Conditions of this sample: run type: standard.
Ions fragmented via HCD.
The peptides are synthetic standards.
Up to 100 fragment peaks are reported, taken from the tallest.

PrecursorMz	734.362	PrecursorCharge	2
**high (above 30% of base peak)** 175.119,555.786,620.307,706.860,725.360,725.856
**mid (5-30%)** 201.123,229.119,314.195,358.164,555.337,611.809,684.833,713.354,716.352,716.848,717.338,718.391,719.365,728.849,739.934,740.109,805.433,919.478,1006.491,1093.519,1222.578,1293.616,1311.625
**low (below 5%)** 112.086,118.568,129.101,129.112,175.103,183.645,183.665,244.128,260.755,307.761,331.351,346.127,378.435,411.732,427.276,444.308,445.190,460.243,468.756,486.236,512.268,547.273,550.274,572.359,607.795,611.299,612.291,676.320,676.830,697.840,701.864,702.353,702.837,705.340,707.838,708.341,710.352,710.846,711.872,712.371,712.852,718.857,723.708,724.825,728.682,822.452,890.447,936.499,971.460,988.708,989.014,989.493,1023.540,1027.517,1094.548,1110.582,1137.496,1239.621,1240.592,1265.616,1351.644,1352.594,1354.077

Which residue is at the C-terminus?
That is arginine (R).

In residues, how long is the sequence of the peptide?
Its length is 12 residues.

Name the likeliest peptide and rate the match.
VEESSNSYQIRR [0.99]

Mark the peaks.
112.086 [imm R-NH3] | 175.119 [y1] | 201.123 [a2] | 229.119 [b2] | 314.195 [y2-NH3] | 346.127 [int EES] | 358.164 [b3] | 411.732 [y6²⁺] | 427.276 [y3-NH3] | 444.308 [y3] | 445.190 [b4] | 460.243 [y7-NH3²⁺] | 468.756 [y7²⁺] | 512.268 [y8²⁺] | 547.273 [y9-NH3²⁺] | 555.337 [y4-NH3] | 555.786 [y9²⁺] | 572.359 [y4] | 611.299 [y10-H2O²⁺] | 620.307 [y10²⁺] | 676.320 [y11-NH3²⁺] | 684.833 [y11²⁺] | 718.391 [y5-NH3] | 725.360 [prec-H2O²⁺] | 725.856 [prec-NH3²⁺] | 805.433 [y6-NH3] | 822.452 [y6] | 919.478 [y7-NH3] | 936.499 [y7] | 1006.491 [y8-NH3] | 1023.540 [y8] | 1093.519 [y9-NH3] | 1110.582 [y9] | 1137.496 [b10] | 1222.578 [y10-NH3] | 1239.621 [y10] | 1265.616 [a11] | 1293.616 [b11] | 1351.644 [y11-NH3]